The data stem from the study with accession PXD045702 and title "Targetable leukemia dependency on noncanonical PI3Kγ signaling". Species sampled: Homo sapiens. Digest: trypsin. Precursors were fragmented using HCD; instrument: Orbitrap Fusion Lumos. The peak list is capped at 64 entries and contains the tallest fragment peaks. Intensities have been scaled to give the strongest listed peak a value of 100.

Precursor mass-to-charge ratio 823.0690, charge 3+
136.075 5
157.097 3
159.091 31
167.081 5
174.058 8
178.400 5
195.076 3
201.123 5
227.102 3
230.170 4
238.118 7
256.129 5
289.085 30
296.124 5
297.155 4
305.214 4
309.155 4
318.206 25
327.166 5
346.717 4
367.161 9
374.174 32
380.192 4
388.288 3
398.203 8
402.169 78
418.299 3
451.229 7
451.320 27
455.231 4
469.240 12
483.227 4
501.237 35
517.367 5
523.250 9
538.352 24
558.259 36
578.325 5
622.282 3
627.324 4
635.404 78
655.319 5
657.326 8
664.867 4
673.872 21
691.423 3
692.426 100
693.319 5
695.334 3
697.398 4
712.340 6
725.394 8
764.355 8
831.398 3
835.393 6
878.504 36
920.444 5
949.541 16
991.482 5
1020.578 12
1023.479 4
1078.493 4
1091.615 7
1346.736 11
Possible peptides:
* [+42.0106]-MDLVGVAS[+79.9663]PEPGTAAAWGPSK[+304.2071] (almost certain)
Formula: C100[13C]7H169N24[15N]2O36PS | Calculated mass: 2466.1827 Da | Share of listed intensity explained: 81% | Cleavages seen: 15 of 20 | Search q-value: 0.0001 | From protein: Serine/threonine-protein kinase RIO3 (RIOK3, O14730) | Position in protein: 1-21 | Observed mass: 2466.185 Da | Residues the ladder does not order: A7-E10, P11-T13
Marked peaks:
* 451.320 = y_1
* 538.352 = y_2
* 635.404 = y_3
* 318.206 = y_3^2
* 692.426 = y_4
* 346.717 = y_4^2
* 878.504 = y_5
* 949.541 = y_6
* 1020.578 = y_7
* 1091.615 = y_8
* 1346.736 = y_11
* 673.872 = y_11^2
* 174.058 = b_1
* 289.085 = b_2
* 402.169 = b_3
* 501.237 = b_4
* 558.259 = b_5
* 657.326 = b_6
* 664.867 = y_11-H2O^2
* 483.227 = b_4-H2O
* 1023.479 = b_10-H3PO4
* 374.174 = a_3
* 157.097 = int(VG)
* 227.102 = int(PE)
* 238.118 = int(PGT-H2O)
* 256.129 = int(PGT)
* 327.166 = int(PGTA)
* 398.203 = int(PGTAA)
* 469.240 = int(PGTAAA)
* 159.091 = imm W
* 305.214 = intact tag